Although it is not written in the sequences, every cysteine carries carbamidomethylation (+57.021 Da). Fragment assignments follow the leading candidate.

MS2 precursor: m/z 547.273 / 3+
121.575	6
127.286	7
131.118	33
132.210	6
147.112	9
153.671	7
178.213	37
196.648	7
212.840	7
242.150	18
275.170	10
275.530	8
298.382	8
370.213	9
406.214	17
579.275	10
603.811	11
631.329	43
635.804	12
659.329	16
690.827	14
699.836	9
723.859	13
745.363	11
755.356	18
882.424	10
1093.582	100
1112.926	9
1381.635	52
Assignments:
147.112 y1
242.150 b2
275.170 y3
370.213 b3
406.214 y4
631.329 y6
635.804 y11(2+)
699.836 y12(2+)
745.363 y7
755.356 y13-NH3(2+)
882.424 y8
1381.635 y12-NH3
Top candidate: LQQLM(ox)QHNPQMGAK
P(correct): 0.99
Chemical formula: C68H114N22O21S2
Explained intensity: 42%
Source protein: Transcriptional regulator ATRX homolog isoform X1 (LOC113495805, A0A7E5VQI4)
Position in protein: 1956-1969
Precursor neutral mass: 1638.797 Da
Order taken from the database: L1-Q2, L4-Q6, P9-Q10, G12-A13

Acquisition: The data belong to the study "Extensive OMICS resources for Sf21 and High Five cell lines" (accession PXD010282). Species listed for the study: Spodoptera frugiperda and Trichoplusia ni. Proteins were digested with trypsin. Fragment m/z values are singly charged equivalents where a charge could be assigned, and as recorded otherwise.